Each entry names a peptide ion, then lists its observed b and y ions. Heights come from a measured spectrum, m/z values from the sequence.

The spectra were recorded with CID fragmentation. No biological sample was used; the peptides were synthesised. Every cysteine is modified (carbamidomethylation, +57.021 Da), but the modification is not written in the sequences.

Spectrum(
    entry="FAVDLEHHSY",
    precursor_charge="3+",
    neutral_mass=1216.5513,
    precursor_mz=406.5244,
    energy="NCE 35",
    Mz=np.array([182.081, 203.590, 219.113, 269.113, 272.119, 318.181, 336.640, 393.182, 406.172, 406.701, 433.208, 450.696, 475.230, 500.230, 518.746, 535.749, 543.231, 546.292, 672.274, 675.335, 785.358, 812.394, 900.385, 949.453, 999.453]),
    rel=np.array([1, 1, 14, 4, 2, 1, 1, 14, 1, 1, 3, 10, 3, 100, 5, 68, 3, 1, 1, 1, 1, 1, 1, 1, 1]),
    annotation=["y1", "y3^2", "b2", "y2", "y4^2", "b3", "y5^2", "y6^2", "y3", "b7^2", "b4", "y7^2", "b8^2", "y8^2", "b9^2", "y9^2", "y4", "b5", "y5", "b6", "y6", "b7", "y7", "b8", "y8"]
)

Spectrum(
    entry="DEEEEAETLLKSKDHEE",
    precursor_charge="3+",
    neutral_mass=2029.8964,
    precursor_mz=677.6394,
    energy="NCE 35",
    Mz=np.array([245.077, 265.098, 277.103, 329.146, 374.119, 414.162, 436.709, 493.251, 503.162, 529.189, 549.793, 600.317, 632.205, 644.301, 657.284, 664.838, 687.817, 700.357, 703.242, 744.316, 764.878, 809.378, 829.399, 872.411, 877.908, 893.921, 933.332, 942.429, 958.442, 985.495, 1046.416, 1098.579, 1159.500, 1199.627, 1287.595, 1328.669, 1374.627, 1617.749]),
    rel=np.array([10, 1, 1, 1, 4, 2, 1, 1, 4, 1, 2, 6, 2, 1, 4, 4, 1, 19, 1, 3, 30, 2, 50, 1, 3, 100, 1, 3, 1, 1, 1, 1, 1, 1, 1, 1, 1, 1]),
    annotation=["b2", "y4^2", "y2", "y5^2", "b3", "y3", "y7^2", "y8^2", "b4", "y4", "y9^2", "y10^2", "b5", "b11^2", "y5", "y11^2", "b12^2", "y12^2", "b6", "y6", "y13^2", "b14^2", "y14^2", "y7", "b15^2", "y15^2", "b8", "b16^2", "y16^2", "y8", "b9", "y9", "b10", "y10", "b11", "y11", "b12", "b14"]
)

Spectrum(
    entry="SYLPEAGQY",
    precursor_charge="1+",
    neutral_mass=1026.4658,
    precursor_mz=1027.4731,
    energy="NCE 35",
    Mz=np.array([310.140, 364.187, 367.161, 438.198, 461.239, 567.241, 590.282, 661.319, 664.294, 718.341, 777.378, 846.399, 940.441]),
    rel=np.array([1, 1, 1, 2, 1, 1, 2, 11, 100, 5, 27, 26, 1]),
    annotation=["y2", "b3", "y3", "y4", "b4", "y5", "b5", "b6", "y6", "b7", "y7", "b8", "y8"]
)

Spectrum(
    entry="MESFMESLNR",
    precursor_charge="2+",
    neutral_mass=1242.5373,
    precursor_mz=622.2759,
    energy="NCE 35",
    Mz=np.array([175.119, 261.090, 289.162, 348.122, 375.184, 402.246, 489.278, 492.234, 495.191, 556.756, 618.321, 626.231, 749.361, 755.274, 842.306, 896.429, 955.390, 983.461, 1069.433, 1112.504]),
    rel=np.array([1, 34, 11, 14, 1, 10, 47, 4, 7, 4, 5, 1, 51, 14, 3, 24, 6, 100, 3, 9]),
    annotation=["y1", "b2", "y2", "b3", "y6^2", "y3", "y4", "y8^2", "b4", "y9^2", "y5", "b5", "y6", "b6", "b7", "y7", "b8", "y8", "b9", "y9"]
)

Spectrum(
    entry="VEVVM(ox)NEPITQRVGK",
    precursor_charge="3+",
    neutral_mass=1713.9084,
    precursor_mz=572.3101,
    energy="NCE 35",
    Mz=np.array([204.134, 229.118, 230.156, 294.185, 303.203, 328.187, 344.709, 401.251, 427.255, 449.777, 459.304, 514.298, 574.291, 587.362, 644.838, 688.333, 688.410, 694.372, 706.864, 743.906, 756.398, 801.494, 808.427, 817.376, 898.547, 914.429, 1027.513, 1027.589, 1256.619]),
    rel=np.array([1, 10, 2, 1, 1, 3, 1, 1, 1, 5, 1, 2, 1, 1, 13, 1, 1, 32, 1, 100, 1, 3, 10, 1, 1, 1, 1, 1, 1]),
    annotation=["y2", "b2", "y4^2", "y5^2", "y3", "b3", "y6^2", "y7^2", "b4", "y8^2", "y4", "y9^2", "b5", "y5", "y11^2", "b6", "y6", "y12^2", "b12^2", "y13^2", "b13^2", "y7", "y14^2", "b7", "y8", "b8", "b9", "y9", "b11"]
)